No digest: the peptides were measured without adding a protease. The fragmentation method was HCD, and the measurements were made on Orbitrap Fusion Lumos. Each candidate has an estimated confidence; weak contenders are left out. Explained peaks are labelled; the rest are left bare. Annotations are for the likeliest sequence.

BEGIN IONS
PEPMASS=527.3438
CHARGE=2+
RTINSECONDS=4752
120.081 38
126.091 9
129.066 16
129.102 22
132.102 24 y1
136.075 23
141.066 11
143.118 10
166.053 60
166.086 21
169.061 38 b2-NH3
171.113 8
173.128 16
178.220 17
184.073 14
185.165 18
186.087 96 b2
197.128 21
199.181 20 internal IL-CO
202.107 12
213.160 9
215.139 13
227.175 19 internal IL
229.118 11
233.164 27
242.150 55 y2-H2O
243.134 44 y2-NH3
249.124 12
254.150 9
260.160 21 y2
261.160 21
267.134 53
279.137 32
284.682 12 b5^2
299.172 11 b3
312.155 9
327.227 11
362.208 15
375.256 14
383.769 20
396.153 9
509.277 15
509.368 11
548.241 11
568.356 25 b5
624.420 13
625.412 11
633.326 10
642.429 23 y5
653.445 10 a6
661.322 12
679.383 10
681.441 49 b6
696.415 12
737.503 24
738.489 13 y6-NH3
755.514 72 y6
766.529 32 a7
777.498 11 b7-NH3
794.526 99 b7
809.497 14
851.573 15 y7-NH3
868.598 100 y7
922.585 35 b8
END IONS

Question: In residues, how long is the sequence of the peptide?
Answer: Its length is 9 residues.

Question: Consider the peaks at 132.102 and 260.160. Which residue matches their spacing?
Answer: The gap comes to 128.058. The residue that fits is glutamine (Q), residue mass 128.059.

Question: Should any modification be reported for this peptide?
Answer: No.

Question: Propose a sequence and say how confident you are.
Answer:
* GQILRIIQL [0.99]